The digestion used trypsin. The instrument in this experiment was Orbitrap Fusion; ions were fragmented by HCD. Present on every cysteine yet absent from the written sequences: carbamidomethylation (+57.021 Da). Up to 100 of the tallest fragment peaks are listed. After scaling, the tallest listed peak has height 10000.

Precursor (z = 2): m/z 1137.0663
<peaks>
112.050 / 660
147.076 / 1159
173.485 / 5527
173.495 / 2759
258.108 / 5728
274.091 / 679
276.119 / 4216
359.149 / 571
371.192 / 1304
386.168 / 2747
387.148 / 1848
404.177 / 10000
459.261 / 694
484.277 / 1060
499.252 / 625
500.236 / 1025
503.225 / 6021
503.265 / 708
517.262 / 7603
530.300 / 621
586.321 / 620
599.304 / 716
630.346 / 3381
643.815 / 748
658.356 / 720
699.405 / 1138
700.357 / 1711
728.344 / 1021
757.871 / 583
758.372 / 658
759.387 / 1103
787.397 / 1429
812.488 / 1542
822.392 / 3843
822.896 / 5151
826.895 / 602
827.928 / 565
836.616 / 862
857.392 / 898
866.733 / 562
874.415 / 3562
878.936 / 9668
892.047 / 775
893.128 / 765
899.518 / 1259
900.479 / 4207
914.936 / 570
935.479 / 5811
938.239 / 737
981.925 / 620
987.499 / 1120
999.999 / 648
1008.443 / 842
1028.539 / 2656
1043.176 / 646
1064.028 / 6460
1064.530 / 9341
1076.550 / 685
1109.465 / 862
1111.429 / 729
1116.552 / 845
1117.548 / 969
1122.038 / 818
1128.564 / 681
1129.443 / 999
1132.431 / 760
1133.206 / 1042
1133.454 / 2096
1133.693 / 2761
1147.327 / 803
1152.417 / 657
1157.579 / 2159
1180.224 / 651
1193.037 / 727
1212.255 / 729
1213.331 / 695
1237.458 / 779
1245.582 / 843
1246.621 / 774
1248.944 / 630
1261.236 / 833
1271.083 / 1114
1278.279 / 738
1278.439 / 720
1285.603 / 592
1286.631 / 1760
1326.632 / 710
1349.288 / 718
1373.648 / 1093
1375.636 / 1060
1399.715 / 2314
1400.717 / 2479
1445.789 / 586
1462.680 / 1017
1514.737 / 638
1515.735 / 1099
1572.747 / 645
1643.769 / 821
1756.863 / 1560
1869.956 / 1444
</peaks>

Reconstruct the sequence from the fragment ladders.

The 2+ precursor at m/z 1137.0663 corresponds to a neutral mass of 2272.118 Da.

y ladder, starting at 19.018 for water plus a proton, read from the C-terminus:
y1 147.076: +128.058 = Q
y2 276.119: +129.043 = E
y3 404.177: +128.058 = Q
y4 517.262: +113.085 = L/I
y5 630.346: +113.084 = L/I
y6 759.387: +129.041 = E
y7 874.415: +115.028 = D
y8 987.499: +113.084 = L/I
y9 1116.552: +129.053 = E
y10 1245.582: +129.030 = E
y11 1373.648: +128.066 = Q
Delta mass, final y ion to intact peptide (MH+): 899.48 = a stretch that the mass alone does not identify

b ions, from the N-terminus, starting at a proton (1.007):
b ion 459.261: +458.254 = a stretch that the mass alone does not identify
b ion 530.300: +71.039 = A
b ion 658.356: +128.056 = Q
b ion 787.397: +129.041 = E
b ion 900.479: +113.082 = L/I
b ion 1028.539: +128.060 = Q
b ion 1157.579: +129.040 = E
b ion 1286.631: +129.052 = E
b ion 1399.715: +113.084 = L/I
b ion 1514.737: +115.022 = D
b ion 1643.769: +129.032 = E
b ion 1756.863: +113.094 = L/I
b ion 1869.956: +113.093 = L/I
Gap between the last b ion and the whole peptide (MH+, less water): 385.16 = a stretch that the mass alone does not identify

The steps fix [gap 458.254]AQELQEELDELLQEQ, where a mass stands for residues that they leave open. Any L could be I.

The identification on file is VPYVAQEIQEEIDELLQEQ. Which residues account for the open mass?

458.254 = VPYV (calculated 458.253)
Its calculated mass is 2272.111 Da, and the precursor gives 2272.118.

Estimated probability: 98%
Peak labels:
m/z 147.076: y(1)
m/z 258.108: y(2)-H2O
m/z 276.119: y(2)
m/z 371.192: internal QEI
m/z 386.168: y(3)-H2O
m/z 387.148: y(3)-NH3
m/z 404.177: y(3)
m/z 459.261: b(4)
m/z 484.277: internal ELLQ
m/z 499.252: y(4)-H2O
m/z 500.236: y(4)-NH3
m/z 517.262: y(4)
m/z 530.300: b(5)
m/z 630.346: y(5)
m/z 658.356: b(6)
m/z 759.387: y(6)
m/z 787.397: b(7)
m/z 857.392: y(7)-NH3
m/z 874.415: y(7)
m/z 900.479: b(8)
m/z 987.499: y(8)
m/z 1028.539: b(9)
m/z 1116.552: y(9)
m/z 1117.548: y(9) M+1
m/z 1157.579: b(10)
m/z 1245.582: y(10)
m/z 1286.631: b(11)
m/z 1373.648: y(11)
m/z 1399.715: b(12)
m/z 1400.717: b(12) M+1
m/z 1514.737: b(13)
m/z 1515.735: b(13) M+1
m/z 1643.769: b(14)
m/z 1756.863: b(15)
m/z 1869.956: b(16)